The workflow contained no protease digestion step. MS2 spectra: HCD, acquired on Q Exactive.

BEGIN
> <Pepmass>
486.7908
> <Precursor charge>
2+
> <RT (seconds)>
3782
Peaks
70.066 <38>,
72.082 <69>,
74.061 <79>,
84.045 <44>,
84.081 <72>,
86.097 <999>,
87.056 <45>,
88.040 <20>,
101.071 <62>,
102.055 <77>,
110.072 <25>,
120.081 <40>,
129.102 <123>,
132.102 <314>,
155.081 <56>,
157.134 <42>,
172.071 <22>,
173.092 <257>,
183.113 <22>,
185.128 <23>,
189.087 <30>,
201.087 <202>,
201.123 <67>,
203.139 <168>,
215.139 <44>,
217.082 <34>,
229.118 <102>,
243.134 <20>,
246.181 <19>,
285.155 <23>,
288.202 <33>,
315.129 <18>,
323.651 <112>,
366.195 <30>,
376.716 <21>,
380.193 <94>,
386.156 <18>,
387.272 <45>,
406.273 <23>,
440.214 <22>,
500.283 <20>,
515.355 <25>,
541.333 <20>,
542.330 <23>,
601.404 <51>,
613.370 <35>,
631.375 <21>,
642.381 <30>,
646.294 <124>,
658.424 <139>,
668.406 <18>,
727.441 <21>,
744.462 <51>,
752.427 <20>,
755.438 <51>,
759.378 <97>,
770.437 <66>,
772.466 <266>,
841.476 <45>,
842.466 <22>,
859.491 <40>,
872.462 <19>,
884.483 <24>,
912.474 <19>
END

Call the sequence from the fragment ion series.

In neutral form, the 2+ precursor at m/z 486.7908 has a mass of 971.567 Da.

y ladder from the C-terminus, baseline water + proton = 19.018:
y1 132.102: +113.084 = L/I
y2 203.139: +71.037 = A
y 631.375: +428.236 = unidentified residues
y 744.462: +113.087 = L/I
y 859.491: +115.029 = D
From the final y ion to the whole peptide (MH+): 113.08 = L/I

b series, N-terminal end first, starting from the mass of a proton (1.007):
b2 229.118: +228.111 = a mass that would fit D + L/I, or E + V, or M + P
b 541.333: +312.215 = tentatively R + R
b 642.381: +101.048 = T
b 770.437: +128.056 = Q
b 841.476: +71.039 = A
Step from the last b ion to MH+ less water: 113.09 = L/I

Joining the ladders at b 541.333 and y 631.375: 199.13 = a mass that would fit A + K

Partial sequence: LDL<gap 199.13>TQAL. L is written for L/I.

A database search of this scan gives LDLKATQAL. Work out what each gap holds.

Gap 199.13 -> KA (199.132)
Calculated mass 971.565 Da; observed 971.567 Da.

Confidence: 0.99
Peak identities: 74.061 T immonium, 84.045 Q-NH3 immonium, 84.081 K-NH3 immonium, 86.097 L/I immonium, 88.040 D immonium, 101.071 Q immonium, 132.102 y1, 155.081 int. AT-H2O, 173.092 int. AT, 185.128 y2-H2O, 201.123 a2, 203.139 y2, 229.118 b2, 376.716 b7-H2O++, 541.333 b5, 613.370 y6-H2O, 631.375 y6, 642.381 b6, 727.441 y7-NH3, 744.462 y7, 752.427 b7-H2O, 770.437 b7, 841.476 b8, 842.466 y8-NH3, 859.491 y8
Likely interfering peptide: AENGLTVRL (2+, m/z 486.78): 201.087 b2, 288.202 y2, 315.129 b3, 387.272 y3, 601.404 y5, 658.424 y6, 772.466 y7